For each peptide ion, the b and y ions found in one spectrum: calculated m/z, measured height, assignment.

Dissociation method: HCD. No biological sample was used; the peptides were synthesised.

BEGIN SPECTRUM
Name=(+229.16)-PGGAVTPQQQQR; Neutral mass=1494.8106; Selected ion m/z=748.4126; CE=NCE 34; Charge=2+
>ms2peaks
[175.119,50] "y(1)"
[384.244,25] "b(2)"
[441.266,12] "b(3)"
[512.303,25] "b(4)"
[611.371,50] "b(5)"
[712.419,100] "b(6)"
[784.406,38] "y(6)"
[885.454,25] "y(7)"
[937.530,25] "b(8)"
[1065.589,12] "b(9)"
END SPECTRUM

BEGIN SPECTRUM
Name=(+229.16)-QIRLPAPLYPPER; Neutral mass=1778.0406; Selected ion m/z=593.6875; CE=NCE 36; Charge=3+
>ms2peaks
[175.119,88] "y(1)"
[249.637,8] "y(4)++"
[304.162,2] "y(2)"
[314.211,56] "b(3)++"
[331.169,2] "y(5)++"
[358.229,17] "b(1)"
[370.753,10] "b(4)++"
[401.214,10] "y(3)"
[419.279,8] "b(5)++"
[436.237,14] "y(7)++"
[454.798,34] "b(6)++"
[471.313,10] "b(2)"
[498.267,68] "y(4)"
[503.324,23] "b(7)++"
[559.866,73] "b(8)++"
[627.414,39] "b(3)"
[641.398,100] "b(9)++"
[654.875,2] "y(11)++"
[661.330,39] "y(5)"
[689.924,12] "b(10)++"
[711.417,10] "y(12)++"
[738.450,2] "b(11)++"
[740.498,2] "b(4)"
[774.414,18] "y(6)"
[802.972,34] "b(12)++"
[871.467,70] "y(7)"
[908.588,11] "b(6)"
[942.504,12] "y(8)"
[1039.557,43] "y(9)"
[1118.725,14] "b(8)"
[1152.641,11] "y(10)"
[1281.788,17] "b(9)"
[1421.826,1] "y(12)"
END SPECTRUM

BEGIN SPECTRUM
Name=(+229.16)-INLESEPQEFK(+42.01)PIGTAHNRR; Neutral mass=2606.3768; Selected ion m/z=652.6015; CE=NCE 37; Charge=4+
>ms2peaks
[175.119,20] "y(1)"
[343.254,19] "b(1)"
[377.707,3] "y(6)++"
[406.218,7] "y(7)++"
[457.297,58] "b(2)"
[462.760,2] "y(8)++"
[511.286,58] "y(9)++"
[564.969,24] "y(14)+++"
[570.381,54] "b(3)"
[596.339,21] "y(10)++"
[669.873,58] "y(11)++"
[699.424,57] "b(4)"
[734.394,72] "y(12)++"
[786.456,31] "b(5)"
[798.424,35] "y(13)++"
[846.950,100] "y(14)++"
[915.498,48] "b(6)"
[954.987,6] "y(16)++"
[1021.565,5] "y(9)"
END SPECTRUM